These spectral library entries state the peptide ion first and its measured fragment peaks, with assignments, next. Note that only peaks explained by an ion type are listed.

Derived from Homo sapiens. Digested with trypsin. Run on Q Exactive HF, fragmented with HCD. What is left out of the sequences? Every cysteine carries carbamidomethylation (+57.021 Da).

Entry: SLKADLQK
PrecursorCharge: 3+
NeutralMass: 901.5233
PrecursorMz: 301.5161
mass_to_charge: [129.10, 130.09, 147.11, 173.13, 242.15, 257.16, 258.14, 275.17, 315.17, 343.20, 351.71, 372.26, 388.26, 400.25, 428.25, 503.28, 515.28, 574.32, 702.41]
ab: [100, 21, 25, 49, 22, 21, 45, 27, 11, 11, 10, 5, 35, 5, 8, 9, 10, 37, 9]
assignment: ["y1-H2O", "y1-NH3", "y1", "a2", "int(LQ)", "y2-H2O", "b5++", "y2", "int(KAD)", "y6-NH3++", "y6++", "a4", "y3", "b4", "int(LKAD)", "y4", "b5", "y5", "y6"]
Confidence: 99%